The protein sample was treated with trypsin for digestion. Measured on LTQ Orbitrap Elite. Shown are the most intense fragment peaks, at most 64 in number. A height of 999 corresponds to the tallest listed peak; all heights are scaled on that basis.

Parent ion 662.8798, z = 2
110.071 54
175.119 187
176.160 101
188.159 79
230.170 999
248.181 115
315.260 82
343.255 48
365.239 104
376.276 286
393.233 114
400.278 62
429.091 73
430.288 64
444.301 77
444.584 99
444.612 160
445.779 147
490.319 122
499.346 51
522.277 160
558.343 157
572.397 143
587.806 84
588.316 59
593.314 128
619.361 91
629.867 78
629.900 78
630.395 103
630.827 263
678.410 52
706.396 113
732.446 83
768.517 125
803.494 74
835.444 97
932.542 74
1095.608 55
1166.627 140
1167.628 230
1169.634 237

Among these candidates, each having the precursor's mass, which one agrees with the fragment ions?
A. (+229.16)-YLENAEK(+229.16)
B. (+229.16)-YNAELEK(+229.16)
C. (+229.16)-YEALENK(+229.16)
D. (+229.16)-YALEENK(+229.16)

Answer: C ((+229.16)-YEALENK(+229.16)).

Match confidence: 0.99
Marked peaks: 230.170 whole tag | 365.239 a_1 | 376.276 y_1 | 393.233 b_1 | 490.319 y_2 | 522.277 b_2 | 593.314 b_3 | 619.361 y_3 | 706.396 b_4 | 732.446 y_4 | 835.444 b_5